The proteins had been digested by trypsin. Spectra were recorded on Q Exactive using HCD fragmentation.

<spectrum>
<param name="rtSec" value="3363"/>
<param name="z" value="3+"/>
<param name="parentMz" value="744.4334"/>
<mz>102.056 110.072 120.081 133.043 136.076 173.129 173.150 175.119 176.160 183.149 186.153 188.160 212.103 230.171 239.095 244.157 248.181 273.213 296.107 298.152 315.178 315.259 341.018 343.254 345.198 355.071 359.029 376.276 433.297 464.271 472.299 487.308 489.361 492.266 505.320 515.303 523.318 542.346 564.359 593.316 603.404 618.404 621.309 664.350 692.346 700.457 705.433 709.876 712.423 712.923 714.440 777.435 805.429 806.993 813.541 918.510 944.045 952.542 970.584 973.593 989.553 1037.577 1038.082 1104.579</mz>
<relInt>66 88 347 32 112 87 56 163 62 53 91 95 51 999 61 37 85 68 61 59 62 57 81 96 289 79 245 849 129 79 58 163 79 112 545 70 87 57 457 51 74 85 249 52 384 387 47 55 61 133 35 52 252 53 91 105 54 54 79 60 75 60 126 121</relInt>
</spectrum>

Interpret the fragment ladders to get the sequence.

A neutral mass of 2230.278 Da follows from the precursor at m/z 744.4334 with charge 3+.

y series, C-terminal residue first, counted from water plus a proton (19.018):
y1 376.276: +357.258 = K(+229.16)
y2 489.361: +113.085 = L/I
y3 603.404: +114.043 = N
y4 700.457: +97.053 = P
y5 813.541: +113.084 = L/I
Whole peptide (MH+) minus the last y ion: 1417.74 = a gap of unknown composition

b ions read from the N-terminal end; the starting point is a proton (1.007):
b1 345.198: +344.191 = D with the terminal +229.16
b2 492.266: +147.068 = F
b3 621.309: +129.043 = E
b4 692.346: +71.037 = A
b5 805.429: +113.083 = L/I
b6 918.510: +113.081 = L/I
b7 989.553: +71.043 = A
b8 1104.579: +115.026 = D

Across the two ladders, b 1104.579 to the complement of y 813.541: 314.17 = a gap of unknown composition

The steps fix (tmt)-DFEALLAD[314.17 Da]LPNLK(tmt), where a mass stands for residues that they leave open. Any L could be I.

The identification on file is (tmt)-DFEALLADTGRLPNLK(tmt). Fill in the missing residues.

Gap 314.17 -> TGR (314.170)
Its calculated mass is 2230.273 Da, and the precursor gives 2230.278.

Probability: 99%
Annotation: 102.056 imm(E), 120.081 imm(F), 212.103 int. PN, 230.171 intact tag, 315.178 int. TGR, 345.198 b1, 376.276 y1, 464.271 a2, 489.361 y2, 492.266 b2, 505.320 y7-17^2, 564.359 y8^2, 593.316 a3, 603.404 y3, 621.309 b3, 664.350 a4, 692.346 b4, 700.457 y4, 709.876 b11^2, 777.435 a5, 805.429 b5, 813.541 y5, 918.510 b6, 944.045 y15^2, 989.553 b7, 1104.579 b8